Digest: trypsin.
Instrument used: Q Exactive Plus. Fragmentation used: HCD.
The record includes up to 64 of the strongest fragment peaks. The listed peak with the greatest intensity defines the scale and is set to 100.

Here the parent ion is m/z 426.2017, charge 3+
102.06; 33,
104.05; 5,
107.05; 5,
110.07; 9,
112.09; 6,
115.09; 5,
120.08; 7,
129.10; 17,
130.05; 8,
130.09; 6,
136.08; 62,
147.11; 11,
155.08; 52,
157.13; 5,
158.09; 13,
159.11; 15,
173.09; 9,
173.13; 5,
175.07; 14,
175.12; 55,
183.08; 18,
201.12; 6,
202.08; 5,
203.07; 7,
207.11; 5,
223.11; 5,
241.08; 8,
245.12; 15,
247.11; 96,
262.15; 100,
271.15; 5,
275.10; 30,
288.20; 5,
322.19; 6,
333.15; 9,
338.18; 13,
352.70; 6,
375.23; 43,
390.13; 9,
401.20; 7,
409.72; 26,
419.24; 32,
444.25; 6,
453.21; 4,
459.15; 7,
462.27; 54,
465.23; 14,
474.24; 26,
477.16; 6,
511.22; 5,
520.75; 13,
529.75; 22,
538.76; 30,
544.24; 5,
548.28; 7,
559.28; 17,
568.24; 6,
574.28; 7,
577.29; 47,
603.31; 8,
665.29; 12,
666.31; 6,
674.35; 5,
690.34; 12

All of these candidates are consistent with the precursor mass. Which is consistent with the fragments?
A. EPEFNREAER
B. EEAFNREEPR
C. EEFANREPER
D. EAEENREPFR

Result: D, EAEENREPFR. Number of matched b and y ions: 2 for A, 3 for B, 2 for C and 9 for D.

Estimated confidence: very strong, 99%
Fragment matches: 175.12 [y1], 322.19 [y2], 419.24 [y3], 548.28 [y4], 352.70 [y5(2+)], 409.72 [y6(2+)], 474.24 [y7(2+)], 538.76 [y8(2+)], 574.28 [y9(2+)], 158.09 [y1-NH3], 401.20 [y6-NH3(2+)], 465.23 [y7-H2O(2+)], 529.75 [y8-H2O(2+)], 183.08 [b2-H2O], 102.06 [a1], 173.09 [a2], 112.09 [imm R-NH3], 120.08 [imm F]